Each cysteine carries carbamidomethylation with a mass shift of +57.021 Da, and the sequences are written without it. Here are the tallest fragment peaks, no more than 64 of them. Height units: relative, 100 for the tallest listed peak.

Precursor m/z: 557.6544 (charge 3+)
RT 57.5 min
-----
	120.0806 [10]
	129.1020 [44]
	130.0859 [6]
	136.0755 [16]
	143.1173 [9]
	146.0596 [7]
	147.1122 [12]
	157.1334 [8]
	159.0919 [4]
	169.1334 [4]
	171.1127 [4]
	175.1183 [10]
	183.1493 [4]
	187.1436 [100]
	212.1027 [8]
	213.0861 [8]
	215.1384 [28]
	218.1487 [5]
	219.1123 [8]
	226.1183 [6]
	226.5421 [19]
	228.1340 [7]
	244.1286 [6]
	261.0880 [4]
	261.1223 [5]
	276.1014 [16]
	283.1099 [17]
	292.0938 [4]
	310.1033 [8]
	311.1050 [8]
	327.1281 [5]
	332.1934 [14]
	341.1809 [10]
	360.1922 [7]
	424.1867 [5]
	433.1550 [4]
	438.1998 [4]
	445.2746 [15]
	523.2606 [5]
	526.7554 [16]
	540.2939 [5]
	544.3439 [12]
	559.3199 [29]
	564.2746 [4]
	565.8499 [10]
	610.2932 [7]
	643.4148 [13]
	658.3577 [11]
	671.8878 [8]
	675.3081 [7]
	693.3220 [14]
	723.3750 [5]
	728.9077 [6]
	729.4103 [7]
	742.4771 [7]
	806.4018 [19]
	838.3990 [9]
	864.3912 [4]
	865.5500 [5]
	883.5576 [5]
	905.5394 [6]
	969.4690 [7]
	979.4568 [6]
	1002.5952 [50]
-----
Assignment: TLNPDKPYVVVLGGAK
Confidence: 99%
Formula: C77H127N19O22
Bonds covered: 12 of 15
Protein's organism: Fervidobacterium pennivorans
Observed mass: 1669.941 Da
Specificity: one end was not made by the enzyme
Order not shown by the fragments: T1-L2, P4-D5
Marked peaks: {"187.1436": "a2", "1002.5952": "y10", "129.1020": "y1-H2O", "215.1384": "b2", "136.0755": "immonium Y", "445.2746": "y5", "332.1934": "y4", "643.4148": "y7", "147.1122": "y1", "544.3439": "y6", "341.1809": "int. PDK", "565.8499": "y11^2", "143.1173": "int. LG-CO", "212.1027": "int. NP", "671.8878": "y13^2", "213.0861": "int. PD", "228.1340": "int. LN", "729.4103": "y14^2 13C", "360.1922": "int. PYV", "742.4771": "y8", "130.0859": "y1-NH3", "905.5394": "y9", "244.1286": "int. DK", "728.9077": "y14^2", "218.1487": "y2", "327.1281": "int. NPD", "261.1223": "int. PY", "171.1127": "int. LG"}

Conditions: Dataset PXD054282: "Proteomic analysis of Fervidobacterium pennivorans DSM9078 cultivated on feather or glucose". The sample analysed here came from Fervidobacterium pennivorans DSM 9078. Conditions of this sample: strain: DSM 9078; genome: CP003260. Protease: trypsin. Mass spectrometer: Orbitrap Exploris 480.